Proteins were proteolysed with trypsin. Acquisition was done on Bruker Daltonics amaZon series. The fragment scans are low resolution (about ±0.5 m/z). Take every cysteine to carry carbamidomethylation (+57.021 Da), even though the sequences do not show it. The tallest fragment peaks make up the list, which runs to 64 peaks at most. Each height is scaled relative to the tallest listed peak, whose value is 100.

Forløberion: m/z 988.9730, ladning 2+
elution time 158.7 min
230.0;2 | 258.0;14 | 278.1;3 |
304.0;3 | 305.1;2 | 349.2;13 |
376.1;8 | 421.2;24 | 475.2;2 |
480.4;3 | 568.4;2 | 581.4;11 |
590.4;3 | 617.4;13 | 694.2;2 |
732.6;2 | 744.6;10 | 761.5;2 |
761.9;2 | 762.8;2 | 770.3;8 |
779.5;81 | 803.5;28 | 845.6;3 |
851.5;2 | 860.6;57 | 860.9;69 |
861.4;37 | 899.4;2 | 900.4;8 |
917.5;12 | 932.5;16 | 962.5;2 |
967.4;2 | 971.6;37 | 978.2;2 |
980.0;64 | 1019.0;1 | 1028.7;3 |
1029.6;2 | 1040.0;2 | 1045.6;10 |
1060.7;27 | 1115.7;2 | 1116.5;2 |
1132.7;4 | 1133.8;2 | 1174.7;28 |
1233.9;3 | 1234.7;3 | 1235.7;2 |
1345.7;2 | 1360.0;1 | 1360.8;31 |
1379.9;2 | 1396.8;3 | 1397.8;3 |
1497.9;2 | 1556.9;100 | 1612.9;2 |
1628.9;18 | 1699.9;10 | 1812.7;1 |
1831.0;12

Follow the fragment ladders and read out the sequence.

Taking the precursor at m/z 988.9730 with its charge of 2+, we get a neutral mass of 1975.931 Da.

y ions, from the C-terminus, starting at water plus a proton (19.018):
y2 278.1: +259.1 = a gap that fits C(+57.02) + V, or K/Q + M (order open)
y3 349.2: +71.1 = A
y4 480.4: +131.2 = M
y5 581.4: +101.0 = T
y6 744.6: +163.2 = Y
y7 845.6: +101.0 = T
y8 932.5: +86.9 = S
y? 1060.7: +128.2 = a gap that fits K/Q, or A + G (order open)
y? 1174.7: +114.0 = N
y? 1360.8: +186.1 = W
y? 1556.9: +196.1 = a gap that fits P + V (order open)
Gap from the last y ion to MH+: 420.0 = a stretch of undetermined residues

Reading from the N-terminal end, the b series starts at a proton (1.007):
b2 258.0: +257.0 = a gap that fits A + W, or C(+57.02) + P, or E + K/Q, or R + T (order open)
b3 421.2: +163.2 = Y
b5 617.4: +196.2 = a gap that fits P + V (order open)
b6 803.5: +186.1 = W
b7 917.5: +114.0 = N
b? 1045.6: +128.1 = a gap that fits K/Q, or A + G (order open)
b? 1132.7: +87.1 = S
b? 1233.9: +101.2 = T
b? 1396.8: +162.9 = Y
b? 1628.9: +232.1 = a gap that fits M + T (order open)
b? 1699.9: +71.0 = A
b? 1831.0: +131.1 = M
Final b -> MH+ less water: 127.9 = K/Q

Putting the steps together: (257.0 Da)Y(196.2 Da)WN(128.1 Da)STYTMAM(K/Q). This is not a full sequence.

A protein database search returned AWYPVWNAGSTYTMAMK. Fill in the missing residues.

- AW: calculated 257.116, observed 257.0
- PV: calculated 196.121, observed 196.2
- AG: calculated 128.059, observed 128.1
Its calculated mass is 1975.896 Da, and the precursor gives 1975.931.

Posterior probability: 99%
Peaks accounted for: b2 at 258.0 | y2 at 278.1 | y3 at 349.2 | b3 at 421.2 | y4 at 480.4 | y5 at 581.4 | b5 at 617.4 | y6 at 744.6 | b6 at 803.5 | y7 at 845.6 | y15(2+) at 860.6 | b7-NH3 at 900.4 | b7 at 917.5 | y8 at 932.5 | b8-NH3 or y9-H2O at 971.6 | prec-H2O(2+) at 980.0 | b9-NH3 at 1028.7 | b9-NH3 13C at 1029.6 | b9 at 1045.6 | y10 at 1060.7 | b10-NH3 at 1115.7 | b10-NH3 13C at 1116.5 | b10 at 1132.7 | b10 13C at 1133.8 | y11 at 1174.7 | b11 at 1233.9 | b11 13C at 1234.7 | y12 at 1360.8 | b12 at 1396.8 | b12 13C at 1397.8 | y14 at 1556.9 | b14 at 1628.9 | b15 at 1699.9 | b16 at 1831.0